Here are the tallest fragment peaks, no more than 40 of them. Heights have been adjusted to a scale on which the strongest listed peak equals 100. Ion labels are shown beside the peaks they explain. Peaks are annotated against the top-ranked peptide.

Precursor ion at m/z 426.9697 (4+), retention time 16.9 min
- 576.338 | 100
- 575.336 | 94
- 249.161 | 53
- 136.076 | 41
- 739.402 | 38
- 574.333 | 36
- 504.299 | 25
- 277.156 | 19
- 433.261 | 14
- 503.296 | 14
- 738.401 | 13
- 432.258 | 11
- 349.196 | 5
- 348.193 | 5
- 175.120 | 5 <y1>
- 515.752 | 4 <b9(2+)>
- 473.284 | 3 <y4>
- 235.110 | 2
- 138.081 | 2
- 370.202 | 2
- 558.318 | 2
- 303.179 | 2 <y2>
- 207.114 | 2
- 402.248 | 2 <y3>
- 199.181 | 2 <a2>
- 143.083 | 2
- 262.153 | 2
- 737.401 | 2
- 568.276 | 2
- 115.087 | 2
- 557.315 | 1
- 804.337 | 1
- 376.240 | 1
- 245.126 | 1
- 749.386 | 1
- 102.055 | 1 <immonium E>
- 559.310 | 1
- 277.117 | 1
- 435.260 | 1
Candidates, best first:
1) ILIEHHGDDMAAVQR - 0.90
Calculated mass: 1703.8413 Da | Explained intensity: 4% | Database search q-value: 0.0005 | Protein: Methyl-accepting chemotaxis protein (MCP) signalling domain-containing protein (SAMN02745219_00169, A0A1M6AJB6) | Residues the ladder does not order: I1-D9, M10-A11
Probable second peptide in the scan: LYAAGISR, charge 2, m/z 425.74; its peaks: y2 262.153, b2 277.156, b3 348.193, y4 432.258, y5 503.296, y6 574.333, y7 737.401

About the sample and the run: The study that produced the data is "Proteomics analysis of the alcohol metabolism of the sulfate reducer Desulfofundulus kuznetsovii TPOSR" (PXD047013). The sample was obtained from Desulfofundulus sp. TPOSR. Recorded for this sample: strain: TPOSR (DSM 110707); genome: GCF_011393055.1; material: cells; treatment: lactate (20 mM) as electron donor; time: mid-exponential phase. Digestion protease: trypsin. Fragmentation: HCD; instrument: Orbitrap Exploris 480.